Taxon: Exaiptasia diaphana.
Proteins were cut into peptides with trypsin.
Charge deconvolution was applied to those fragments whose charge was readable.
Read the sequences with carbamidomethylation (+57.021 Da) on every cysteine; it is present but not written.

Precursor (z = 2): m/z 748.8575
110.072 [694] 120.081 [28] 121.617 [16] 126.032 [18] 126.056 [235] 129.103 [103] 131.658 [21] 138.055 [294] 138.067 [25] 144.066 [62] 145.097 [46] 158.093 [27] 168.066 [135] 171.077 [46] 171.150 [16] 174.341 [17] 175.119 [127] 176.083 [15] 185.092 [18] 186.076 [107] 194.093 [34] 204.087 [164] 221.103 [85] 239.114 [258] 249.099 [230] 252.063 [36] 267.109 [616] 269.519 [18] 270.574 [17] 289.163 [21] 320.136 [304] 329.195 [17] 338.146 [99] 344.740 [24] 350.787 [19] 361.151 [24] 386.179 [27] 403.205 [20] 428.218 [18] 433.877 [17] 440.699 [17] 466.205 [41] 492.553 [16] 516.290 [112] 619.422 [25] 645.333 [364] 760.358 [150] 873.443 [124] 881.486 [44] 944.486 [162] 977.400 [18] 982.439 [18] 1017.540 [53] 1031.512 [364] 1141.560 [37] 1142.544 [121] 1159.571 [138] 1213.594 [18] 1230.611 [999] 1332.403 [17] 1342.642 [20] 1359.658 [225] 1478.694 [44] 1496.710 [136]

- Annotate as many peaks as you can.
  110.072 → H immonium
158.093 → y1-NH3
175.119 → y1
239.114 → a2
249.099 → b2-H2O
267.109 → b2
289.163 → y2
320.136 → b3-H2O
338.146 → b3
386.179 → y3-NH3
403.205 → y3
428.218 → y7-H2O 2+
466.205 → b4
516.290 → y4
645.333 → y5
760.358 → y6
873.443 → y7
944.486 → y8
1031.512 → y9
1141.560 → y10-H2O
1142.544 → y10-NH3
1159.571 → y10
1230.611 → y11
1359.658 → y12
1496.710 → prec

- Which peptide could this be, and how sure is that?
  HEAQSAIDELNNR (99%)

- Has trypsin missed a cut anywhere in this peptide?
  Missed sites: 0.

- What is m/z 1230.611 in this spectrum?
  The peak at m/z 1230.611 comes from y11, that is, the last 11 residues (AQSAIDELNNR), charge 1+.